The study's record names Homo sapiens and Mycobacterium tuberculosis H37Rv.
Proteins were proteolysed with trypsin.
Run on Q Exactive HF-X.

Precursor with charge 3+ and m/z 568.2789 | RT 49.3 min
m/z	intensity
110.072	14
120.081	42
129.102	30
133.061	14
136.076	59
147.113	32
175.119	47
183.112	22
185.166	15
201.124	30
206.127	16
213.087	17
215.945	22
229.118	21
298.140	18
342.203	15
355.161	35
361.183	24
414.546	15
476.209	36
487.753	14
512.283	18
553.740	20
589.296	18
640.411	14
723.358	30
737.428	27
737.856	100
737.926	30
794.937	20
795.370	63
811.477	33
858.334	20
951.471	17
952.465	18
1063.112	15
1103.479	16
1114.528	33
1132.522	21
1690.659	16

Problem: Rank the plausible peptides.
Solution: IDWRPPADYLDADR
How sure: 99%

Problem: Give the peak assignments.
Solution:
y12^2+ 737.856
y13^2+ 795.370
immonium Y 136.076
y1 175.119
y4 476.209
b9 1114.528
a2 201.124
y3 361.183
b2 229.118
y10 1132.522
y5 589.296
b8 951.471

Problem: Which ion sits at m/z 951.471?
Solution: At m/z 951.471 the ion is b8, which denotes the first 8 residues (IDWRPPAD), charge 1+.

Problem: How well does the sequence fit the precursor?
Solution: Error +2.2 ppm vs. calculated m/z 568.2776.

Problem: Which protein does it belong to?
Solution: Uncharacterized protein Rv3633 (Rv3633, P9WI89, Mycobacterium tuberculosis), residues 261 to 274.